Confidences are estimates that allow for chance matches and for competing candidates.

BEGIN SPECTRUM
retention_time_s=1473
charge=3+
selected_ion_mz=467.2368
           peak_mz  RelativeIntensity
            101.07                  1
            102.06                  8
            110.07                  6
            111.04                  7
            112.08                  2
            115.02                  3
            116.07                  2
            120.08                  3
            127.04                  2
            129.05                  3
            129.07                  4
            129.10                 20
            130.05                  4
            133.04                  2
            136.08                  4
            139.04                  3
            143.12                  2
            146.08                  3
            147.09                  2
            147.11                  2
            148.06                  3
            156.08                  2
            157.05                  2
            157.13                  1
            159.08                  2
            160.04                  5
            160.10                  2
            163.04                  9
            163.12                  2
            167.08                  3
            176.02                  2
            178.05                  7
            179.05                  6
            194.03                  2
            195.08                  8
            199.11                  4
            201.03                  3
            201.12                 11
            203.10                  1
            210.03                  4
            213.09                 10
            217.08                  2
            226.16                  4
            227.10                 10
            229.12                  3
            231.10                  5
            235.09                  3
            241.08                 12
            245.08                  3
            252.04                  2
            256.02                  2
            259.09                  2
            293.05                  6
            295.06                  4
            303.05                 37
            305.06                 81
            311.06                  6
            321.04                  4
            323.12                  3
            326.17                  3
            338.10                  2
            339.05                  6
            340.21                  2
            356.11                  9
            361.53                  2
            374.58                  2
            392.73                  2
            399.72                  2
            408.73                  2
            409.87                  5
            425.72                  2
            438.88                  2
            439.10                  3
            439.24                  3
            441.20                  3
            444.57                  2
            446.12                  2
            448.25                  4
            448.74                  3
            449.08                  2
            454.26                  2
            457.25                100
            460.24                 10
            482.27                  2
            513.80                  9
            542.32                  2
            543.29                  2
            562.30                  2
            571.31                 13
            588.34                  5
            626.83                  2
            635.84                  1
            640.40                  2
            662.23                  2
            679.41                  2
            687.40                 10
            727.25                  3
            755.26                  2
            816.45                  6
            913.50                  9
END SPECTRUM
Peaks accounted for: a1 at 102.06, y1-H2O at 130.05, y1 at 148.06, y2-H2O at 217.08, a2 at 231.10, y2 at 235.09, b2-H2O at 241.08, b2 at 259.09, internal DLP at 326.17, b3-H2O at 356.11, y7-H2O++ at 399.72, y7++ at 408.73, y8-H2O++ at 448.25, y8-NH3++ at 448.74, y8++ at 457.25, y4 at 460.24, y9++ at 513.80, y10-H2O++ at 562.30, y10++ at 571.31, y5 at 588.34, b11++ at 626.83, y11++ at 635.84, y6 at 687.40, y7 at 816.45, y8 at 913.50
Peptide: EEDLPEVKPKSE
How sure: high, 99%
Not ruled out: none close
PTMs: none | Mass error: +0.5 ppm | Matched intensity: 38% | Bonds covered: 10 of 11 | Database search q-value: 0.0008 | Protein: Carbonic anhydrase 9 (CA9, Q16790) | Protein's organism: Homo sapiens | Measured neutral mass: 1398.689 Da | Order not fixed by the main ion series: P9-K10

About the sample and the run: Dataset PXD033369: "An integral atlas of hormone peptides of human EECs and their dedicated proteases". The biological material was derived from Homo sapiens. Prep note: protease digestion skipped. Acquisition instrument: Orbitrap Exploris 480.